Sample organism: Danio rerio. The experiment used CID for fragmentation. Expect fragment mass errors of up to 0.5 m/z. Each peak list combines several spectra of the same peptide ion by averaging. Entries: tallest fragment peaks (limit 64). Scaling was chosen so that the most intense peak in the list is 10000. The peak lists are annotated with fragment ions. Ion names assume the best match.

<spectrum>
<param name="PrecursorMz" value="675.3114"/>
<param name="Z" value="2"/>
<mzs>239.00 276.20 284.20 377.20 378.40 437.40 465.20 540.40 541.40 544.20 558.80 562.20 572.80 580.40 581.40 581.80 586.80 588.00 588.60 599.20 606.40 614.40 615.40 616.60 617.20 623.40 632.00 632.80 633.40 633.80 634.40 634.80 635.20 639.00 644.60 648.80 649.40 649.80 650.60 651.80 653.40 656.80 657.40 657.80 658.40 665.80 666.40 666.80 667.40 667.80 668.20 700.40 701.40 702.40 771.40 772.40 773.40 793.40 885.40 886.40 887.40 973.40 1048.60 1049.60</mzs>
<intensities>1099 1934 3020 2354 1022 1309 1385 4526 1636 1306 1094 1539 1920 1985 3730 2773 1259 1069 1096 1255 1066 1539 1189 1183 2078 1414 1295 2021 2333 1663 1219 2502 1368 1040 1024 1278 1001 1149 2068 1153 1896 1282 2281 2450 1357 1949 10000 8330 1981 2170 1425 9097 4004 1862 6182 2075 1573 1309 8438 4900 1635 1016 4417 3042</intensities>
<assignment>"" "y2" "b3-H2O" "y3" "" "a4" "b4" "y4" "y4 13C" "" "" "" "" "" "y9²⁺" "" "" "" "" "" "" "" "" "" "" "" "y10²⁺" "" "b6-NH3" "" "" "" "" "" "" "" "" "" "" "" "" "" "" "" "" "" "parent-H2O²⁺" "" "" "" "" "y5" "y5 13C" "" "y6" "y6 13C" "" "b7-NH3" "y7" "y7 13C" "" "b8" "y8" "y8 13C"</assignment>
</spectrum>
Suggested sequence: STLYNAC(+57.02)YTTR [99%]
Modified residues: carbamidomethylation on C7
Chemical formula: C57H88N16O20S
Intensity explained: 51%
Order not fixed by the main ion series: T10-R11